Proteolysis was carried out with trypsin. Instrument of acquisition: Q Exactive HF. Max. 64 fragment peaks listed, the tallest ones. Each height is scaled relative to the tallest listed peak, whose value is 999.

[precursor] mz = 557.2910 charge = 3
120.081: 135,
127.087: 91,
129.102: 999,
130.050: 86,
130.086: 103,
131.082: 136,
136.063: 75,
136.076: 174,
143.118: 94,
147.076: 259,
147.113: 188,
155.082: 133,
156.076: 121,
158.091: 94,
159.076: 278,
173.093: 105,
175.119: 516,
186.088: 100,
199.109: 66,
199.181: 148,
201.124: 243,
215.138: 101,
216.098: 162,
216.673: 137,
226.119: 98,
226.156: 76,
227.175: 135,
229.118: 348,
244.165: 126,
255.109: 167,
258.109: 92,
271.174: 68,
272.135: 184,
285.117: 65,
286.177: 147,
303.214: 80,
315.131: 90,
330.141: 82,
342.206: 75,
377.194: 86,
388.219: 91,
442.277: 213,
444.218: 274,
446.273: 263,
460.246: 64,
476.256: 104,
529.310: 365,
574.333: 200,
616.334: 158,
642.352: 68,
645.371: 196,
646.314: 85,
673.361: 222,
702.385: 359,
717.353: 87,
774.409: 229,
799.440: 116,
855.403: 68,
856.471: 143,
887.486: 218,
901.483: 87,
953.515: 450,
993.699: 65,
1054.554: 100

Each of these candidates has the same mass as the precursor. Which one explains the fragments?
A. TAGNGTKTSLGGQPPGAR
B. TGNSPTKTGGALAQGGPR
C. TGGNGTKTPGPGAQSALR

Answer: C

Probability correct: 99%
What each peak is: y1+ (175.119) | y10+ (953.515) | y7+ (702.385) | b2+ (159.076) | y4+ (446.273) | y5+ (574.333) | y6+ (645.371) | b3+ (216.098) | y9+ (856.471) | a2+ (131.082) | y8+ (799.440) | y11+ (1054.554) | internal PGA (226.119) | y1-NH3+ (158.091) | internal GTKT (388.219) | b8+ (717.353) | b4+ (330.141) | y13++ (642.352) | y2-NH3+ (271.174)